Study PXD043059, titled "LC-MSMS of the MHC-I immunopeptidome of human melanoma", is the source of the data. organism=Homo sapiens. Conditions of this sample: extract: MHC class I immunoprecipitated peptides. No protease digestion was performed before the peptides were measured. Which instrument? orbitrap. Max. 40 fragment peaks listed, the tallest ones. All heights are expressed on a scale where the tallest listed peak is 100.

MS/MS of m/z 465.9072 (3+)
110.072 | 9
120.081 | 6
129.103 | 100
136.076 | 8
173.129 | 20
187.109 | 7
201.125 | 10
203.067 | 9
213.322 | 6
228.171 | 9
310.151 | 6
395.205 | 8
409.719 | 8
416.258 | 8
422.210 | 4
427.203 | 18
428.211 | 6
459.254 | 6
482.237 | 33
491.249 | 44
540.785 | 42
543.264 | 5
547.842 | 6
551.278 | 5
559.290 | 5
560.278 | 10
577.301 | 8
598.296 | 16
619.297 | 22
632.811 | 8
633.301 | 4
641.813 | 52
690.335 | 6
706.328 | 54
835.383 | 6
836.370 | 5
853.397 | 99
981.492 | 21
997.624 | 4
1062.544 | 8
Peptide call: ISDVKFSHSGRY
Match confidence: 99%
Mods: none | Chemical formula: C62H94N18O19 | Calculated mass: 1394.6943 Da | Share of listed intensity explained: 73% | Backbone bonds with an ion: 9 of 11 | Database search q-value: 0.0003 | Precursor neutral mass: 1394.700 Da | Stretches of unproven order: G10-Y12
Fragment annotation:
m/z 853.397: y7
m/z 706.328: y6
m/z 641.813: y11(2+)
m/z 491.249: y8(2+)
m/z 540.785: y9(2+)
m/z 482.237: y4
m/z 619.297: y5
m/z 981.492: y8
m/z 173.129: a2
m/z 427.203: y7(2+)
m/z 598.296: y10(2+)
m/z 201.125: b2
m/z 228.171: int(VK)
m/z 110.072: Imm-H
m/z 203.067: int(SD)
m/z 136.076: Imm-Y
m/z 632.811: y11-18(2+)
m/z 395.205: y3
m/z 1062.544: y9-18
m/z 428.211: y11(3+)
m/z 310.151: y5(2+)
m/z 835.383: y7-18
m/z 120.081: Imm-F
m/z 836.370: y7-17
m/z 633.301: y11-17(2+)